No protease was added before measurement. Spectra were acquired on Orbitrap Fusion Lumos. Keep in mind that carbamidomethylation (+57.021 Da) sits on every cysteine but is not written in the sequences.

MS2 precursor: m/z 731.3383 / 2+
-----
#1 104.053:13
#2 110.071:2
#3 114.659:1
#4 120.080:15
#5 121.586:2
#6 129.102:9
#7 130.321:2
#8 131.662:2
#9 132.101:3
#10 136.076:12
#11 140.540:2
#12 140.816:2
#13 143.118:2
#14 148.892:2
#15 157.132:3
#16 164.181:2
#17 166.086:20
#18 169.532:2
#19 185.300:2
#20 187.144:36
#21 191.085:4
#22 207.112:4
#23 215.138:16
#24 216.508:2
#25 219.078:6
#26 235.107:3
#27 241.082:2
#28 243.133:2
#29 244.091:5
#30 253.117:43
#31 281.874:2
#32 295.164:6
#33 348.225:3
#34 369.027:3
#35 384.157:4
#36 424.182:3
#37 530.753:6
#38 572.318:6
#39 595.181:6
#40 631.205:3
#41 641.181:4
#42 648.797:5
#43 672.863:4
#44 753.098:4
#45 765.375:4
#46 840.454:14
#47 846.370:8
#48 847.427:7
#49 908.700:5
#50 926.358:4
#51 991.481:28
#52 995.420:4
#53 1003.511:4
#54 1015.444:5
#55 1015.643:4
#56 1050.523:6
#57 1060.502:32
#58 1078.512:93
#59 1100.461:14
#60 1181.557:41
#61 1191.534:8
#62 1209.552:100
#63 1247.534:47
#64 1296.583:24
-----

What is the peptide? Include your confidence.
TLFVRDDGSSMSF (99%)

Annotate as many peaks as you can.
{"Imm-M": 104.053, "Imm-F": 120.080, "y1": 166.086, "a2": 187.144, "int(SM-CO)": 191.085, "b2": 215.138, "int(SM)": 219.078, "y2-H2O": 235.107, "y2": 253.117, "y3": 384.157, "b10-H2O(2+)": 530.753, "b12(2+)": 648.797, "b7": 847.427, "b9": 991.481, "a10": 1050.523, "b10-H2O": 1060.502, "b10": 1078.512, "y10": 1100.461, "a11": 1181.557, "b11-H2O": 1191.534, "b11": 1209.552, "y11": 1247.534, "b12": 1296.583}

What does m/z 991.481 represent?
m/z 991.481 represents b9, namely the first 9 residues (TLFVRDDGS), charge 1+.

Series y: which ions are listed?
y1, y2, y3, y10 and y11.

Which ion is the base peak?
The annotation at m/z 1209.552 is b11, which stands for the first 11 residues (TLFVRDDGSSM), charge 1+.

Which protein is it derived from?
Telomeric repeat-binding factor 2-interacting protein 1 (TERF2IP, Q9NYB0, Homo sapiens), residues 19 to 31.